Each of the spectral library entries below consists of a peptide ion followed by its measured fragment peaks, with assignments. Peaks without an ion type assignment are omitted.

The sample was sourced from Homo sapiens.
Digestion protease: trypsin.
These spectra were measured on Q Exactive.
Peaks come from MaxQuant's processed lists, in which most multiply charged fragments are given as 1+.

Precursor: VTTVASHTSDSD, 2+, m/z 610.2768
<pre>
    88.0395[40] immonium D
    110.0713[184] immonium H
    134.0445[153] y1+
    173.1284[999] a2+
    183.1128[284] b2-H2O+
    201.1233[518] b2+
    203.0655[105] y2-H2O+
    221.0758[194] y2+
    239.1153[43] internal HT
    284.1597[305] b3-H2O+
    296.1349[42] internal ASH
    643.2269[43] y6-H2O+
    661.2381[157] y6+
    730.2593[53] y7-H2O+
    748.2726[140] y7+
    801.2989[106] y8-H2O+
    819.3069[463] y8+
    918.3729[149] y9+
    1001.4083[48] y10-H2O+
    1019.4269[255] y10+
</pre>
Estimated confidence: high, 99%